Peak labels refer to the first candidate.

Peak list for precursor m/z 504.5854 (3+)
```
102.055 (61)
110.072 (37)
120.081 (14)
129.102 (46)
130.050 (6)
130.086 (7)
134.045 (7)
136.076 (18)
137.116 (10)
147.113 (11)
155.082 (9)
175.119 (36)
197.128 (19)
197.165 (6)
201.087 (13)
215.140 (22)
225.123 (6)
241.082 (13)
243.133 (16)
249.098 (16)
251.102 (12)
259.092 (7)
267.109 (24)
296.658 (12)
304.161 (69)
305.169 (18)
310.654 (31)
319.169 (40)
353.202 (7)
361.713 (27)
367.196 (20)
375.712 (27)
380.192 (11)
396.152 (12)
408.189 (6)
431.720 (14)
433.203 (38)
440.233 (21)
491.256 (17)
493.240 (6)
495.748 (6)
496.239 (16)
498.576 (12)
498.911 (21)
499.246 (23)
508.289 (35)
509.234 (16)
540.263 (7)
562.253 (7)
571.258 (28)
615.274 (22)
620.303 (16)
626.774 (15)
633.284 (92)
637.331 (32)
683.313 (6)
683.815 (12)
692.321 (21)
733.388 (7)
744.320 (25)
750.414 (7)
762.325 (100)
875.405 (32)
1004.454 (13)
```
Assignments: 175.119 y1, 304.161 y2, 433.203 y3, 633.284 y5, 762.325 y6, 875.405 y7, 1004.454 y8, 571.258 y9²⁺, 692.321 y11²⁺, 508.289 b4, 637.331 b5, 319.169 b5²⁺, 750.414 b6, 375.712 b6²⁺, 440.233 b7²⁺, 615.274 y5-H2O, 744.320 y6-H2O, 562.253 y9-H2O²⁺, 626.774 y10-H2O²⁺, 683.313 y11-H2O²⁺, 683.815 y11-NH3²⁺, 491.256 b4-NH3, 620.303 b5-NH3, 310.654 b5-NH3²⁺, 733.388 b6-NH3, 367.196 b6-NH3²⁺, 431.720 b7-NH3²⁺, 495.748 b8-H2O²⁺, 496.239 b8-NH3²⁺, 498.576 parent-H2O³⁺, 498.911 parent-NH3³⁺, 201.087 int EA, 215.140 int LQ(deam)-CO, 241.082 int EE-H2O, 243.133 int LQ(deam), 259.092 int EE, 267.109 int Q(deam)H, 380.192 int LQ(deam)H, 396.152 int Q(deam)HE, 509.234 int LQ(deam)HE, 102.055 imm E, 110.072 imm H, 499.246 parent-NH3³⁺ 13C
Candidate: KLQ(deam)HELEEAEER 99%
Modified residues: deamidation on Q3
Intensity explained: 80%
Cleavages seen: 9 of 11
Measured neutral mass: 1510.734 Da

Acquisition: Taxonomy: Homo sapiens. FFPE slices deparaffinised, lysed in SDS/DTT, mixed with super-SILAC standard, FASP trypsin digestion, six-fraction SAX (pH 11–3), C18 StageTips; nanoLC on 50 cm C18 column, Q Exactive data-dependent HCD (top10 batch 1, top5 batch 2). Conditions of this sample: material: formalin-fixed paraffin-embedded tumor tissue; clinical group: diffuse large B-cell lymphoma; mixed: patient tumor and super-SILAC cell line standard; extract: tryptic peptides, strong anion exchange fractionation. Enzyme used for proteolysis: trypsin. The technique used to fragment the peptides was HCD.